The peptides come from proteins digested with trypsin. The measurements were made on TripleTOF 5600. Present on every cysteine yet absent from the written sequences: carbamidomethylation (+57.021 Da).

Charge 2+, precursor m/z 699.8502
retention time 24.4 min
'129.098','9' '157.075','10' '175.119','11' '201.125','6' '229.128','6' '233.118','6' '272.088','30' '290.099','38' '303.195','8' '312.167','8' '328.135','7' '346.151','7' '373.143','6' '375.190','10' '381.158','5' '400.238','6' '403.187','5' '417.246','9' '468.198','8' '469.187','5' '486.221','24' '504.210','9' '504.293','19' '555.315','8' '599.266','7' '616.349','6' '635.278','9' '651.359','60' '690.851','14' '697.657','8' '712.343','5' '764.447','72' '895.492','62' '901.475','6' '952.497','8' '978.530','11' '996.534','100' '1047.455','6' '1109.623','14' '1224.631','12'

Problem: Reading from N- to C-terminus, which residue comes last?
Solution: Residue: arginine (R).

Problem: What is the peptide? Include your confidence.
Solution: SSDLTMLFSNKR 99%

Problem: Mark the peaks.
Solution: 996.534 = y8, 764.447 = y6, 895.492 = y7, 651.359 = y5, 290.099 = b3, 272.088 = b3-H2O, 486.221 = b5-H2O, 504.293 = y4, 690.851 = precursor-H2O(2+), 1109.623 = y9, 1224.631 = b11, 175.119 = y1, 978.530 = y8-H2O, 375.190 = a4, 635.278 = b6, 555.315 = y9(2+), 400.238 = y3-NH3, 403.187 = b4

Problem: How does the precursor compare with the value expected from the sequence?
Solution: By calculation the m/z is 699.8559, which means an error of -8.2 ppm.

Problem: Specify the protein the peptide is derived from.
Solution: Outer membrane chaperone Skp (OmpH) (Fjoh_1689, A5FJA2), residues 149 to 160.